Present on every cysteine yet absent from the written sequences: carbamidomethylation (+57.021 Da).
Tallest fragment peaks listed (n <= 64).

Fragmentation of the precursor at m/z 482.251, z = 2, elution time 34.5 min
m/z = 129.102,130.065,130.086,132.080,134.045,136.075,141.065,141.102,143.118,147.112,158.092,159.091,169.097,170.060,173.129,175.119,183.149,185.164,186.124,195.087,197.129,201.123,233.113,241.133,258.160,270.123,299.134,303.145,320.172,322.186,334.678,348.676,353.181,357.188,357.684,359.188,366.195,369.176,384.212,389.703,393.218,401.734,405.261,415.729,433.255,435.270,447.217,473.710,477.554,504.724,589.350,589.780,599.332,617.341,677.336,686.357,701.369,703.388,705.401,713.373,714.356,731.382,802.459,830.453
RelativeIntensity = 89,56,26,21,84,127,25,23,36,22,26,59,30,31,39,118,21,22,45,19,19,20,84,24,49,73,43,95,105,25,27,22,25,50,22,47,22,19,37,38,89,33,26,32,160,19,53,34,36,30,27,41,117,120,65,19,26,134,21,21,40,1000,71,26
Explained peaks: y1 +D at 134.045, y2 +V at 233.113, b2 +YR at 320.172, b3 +L at 433.255, b5 +PS at 617.341, b6 +N at 731.382, b6 2+ at 366.195, b7 +V at 830.453, b7 2+ at 415.729, b2-NH3 at 303.145, b5-H2O at 599.332, b6-H2O at 713.373, b6-NH3 at 714.356, b6-H2O 2+ at 357.188, b6-NH3 2+ at 357.684, a3 at 405.261, a6 at 703.388, a7 at 802.459, internal-PSN at 299.134, imm Y at 136.075
Top candidate: YRLPSNVD
Confidence: 0.95
Calculated monoisotopic mass: 962.4821 Da
Matched intensity: 59%
Cleavages seen: 5 of 7
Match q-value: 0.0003
Protein match: Alpha-crystallin A chain (CRYAA, P02489)
Position in protein: 118-125
Species: Homo sapiens
Measured neutral mass: 962.487 Da

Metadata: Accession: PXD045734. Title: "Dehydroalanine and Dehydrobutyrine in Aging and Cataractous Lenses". The sample originates from Homo sapiens. The digest was prepared with trypsin. Instrument: Q Exactive (fragmentation by HCD).